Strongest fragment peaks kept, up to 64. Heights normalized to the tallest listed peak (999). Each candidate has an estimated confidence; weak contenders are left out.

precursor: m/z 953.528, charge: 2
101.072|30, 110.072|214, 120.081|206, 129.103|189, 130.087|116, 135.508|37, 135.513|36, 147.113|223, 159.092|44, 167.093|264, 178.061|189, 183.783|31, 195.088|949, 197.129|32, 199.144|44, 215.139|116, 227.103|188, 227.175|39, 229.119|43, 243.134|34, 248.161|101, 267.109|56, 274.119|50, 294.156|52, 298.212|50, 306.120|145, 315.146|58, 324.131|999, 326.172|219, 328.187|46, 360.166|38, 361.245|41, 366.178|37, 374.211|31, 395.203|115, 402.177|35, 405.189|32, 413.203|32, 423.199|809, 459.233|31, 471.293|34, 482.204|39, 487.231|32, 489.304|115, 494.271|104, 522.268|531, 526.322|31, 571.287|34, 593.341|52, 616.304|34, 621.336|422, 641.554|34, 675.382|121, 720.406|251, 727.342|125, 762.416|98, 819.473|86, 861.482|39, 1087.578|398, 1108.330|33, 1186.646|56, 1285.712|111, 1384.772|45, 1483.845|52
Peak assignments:
* 147.11 = y1 +K
* 248.16 = y2 +T
* 361.25 = y3 +L
* 489.30 = y4 +Q
* 675.38 = y5 +W
* 762.42 = y6 +S
* 861.48 = y7 +V
* 1087.58 = y9 +PE
* 1186.65 = y10 +V
* 1285.71 = y11 +V
* 1384.77 = y12 +V
* 1483.85 = y13 +V
* 195.09 = b2 +GH
* 324.13 = b3 +E
* 423.20 = b4 +V
* 522.27 = b5 +V
* 621.34 = b6 +V
* 720.41 = b7 +V
* 819.47 = b8 +V
* 129.10 = y1-18
* 130.09 = y1-17
* 471.29 = y4-18
* 306.12 = b3-18
* 405.19 = b4-18
* 167.09 = a2
* 395.20 = a4
* 494.27 = a5
* 593.34 = a6
* 197.13 = int. VP
* 199.14 = int. VV
* 215.14 = int. LT
* 227.10 = int. PE
* 229.12 = int. EV
* 267.11 = int. HE
* 274.12 = int. SW
* 298.21 = int. VVV
* 315.15 = int. WQ
* 326.17 = int. VPE
* 328.19 = int. EVV
* 366.18 = int. HEV
* 402.18 = int. SWQ
* 413.20 = int. PEVS
* 727.34 = int. PEVSWQ
* 101.07 = imm. Q
* 110.07 = imm. H
* 159.09 = imm. W
Peptide call: GHEVVVVVPEVSWQLTK (99%)
Mods: none; Intensity explained: 89%; Cleavages seen: 14 of 16; Protein's organism: Mus musculus; Residues the ladder does not order: G1-H2, P9-E10

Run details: Species: Mus musculus. Conditions of this sample: fraction: SAX fraction pH 3. Digestion of the proteins employed trypsin. Fragmentation by HCD.